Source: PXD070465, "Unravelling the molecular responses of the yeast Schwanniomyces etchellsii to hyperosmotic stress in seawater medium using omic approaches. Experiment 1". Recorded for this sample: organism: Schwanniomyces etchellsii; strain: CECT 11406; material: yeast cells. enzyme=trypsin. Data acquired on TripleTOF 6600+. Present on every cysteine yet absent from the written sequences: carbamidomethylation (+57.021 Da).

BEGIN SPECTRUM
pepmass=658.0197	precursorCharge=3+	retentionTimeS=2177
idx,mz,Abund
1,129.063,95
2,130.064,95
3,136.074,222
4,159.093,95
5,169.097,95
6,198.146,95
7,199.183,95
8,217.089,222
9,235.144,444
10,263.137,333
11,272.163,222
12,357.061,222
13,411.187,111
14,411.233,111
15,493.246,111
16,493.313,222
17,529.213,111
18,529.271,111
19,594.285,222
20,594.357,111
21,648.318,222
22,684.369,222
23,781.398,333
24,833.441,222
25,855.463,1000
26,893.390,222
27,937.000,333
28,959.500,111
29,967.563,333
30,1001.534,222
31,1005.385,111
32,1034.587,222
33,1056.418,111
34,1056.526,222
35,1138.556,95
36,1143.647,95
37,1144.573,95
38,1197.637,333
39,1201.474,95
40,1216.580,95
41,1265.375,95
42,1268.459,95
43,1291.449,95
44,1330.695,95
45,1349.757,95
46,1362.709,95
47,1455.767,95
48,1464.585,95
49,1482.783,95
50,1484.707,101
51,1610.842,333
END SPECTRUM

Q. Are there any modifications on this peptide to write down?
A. None to report.

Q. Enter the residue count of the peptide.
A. The peptide is 17 residues long.

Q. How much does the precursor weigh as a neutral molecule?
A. 1971.037 Da, i.e. (m/z − 1.00728) × 3.

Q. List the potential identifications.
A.
- VYVQDGIYDELLAAFKK (high)

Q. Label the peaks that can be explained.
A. 493.313 y4 | 1034.587 y9 | 1197.637 y10 | 684.369 y12++ | 1482.783 y13 | 1610.842 y14 | 855.463 y15++ | 937.000 y16++ | 263.137 b2 | 1349.757 y12-H2O | 235.144 a2 | 136.074 immonium Y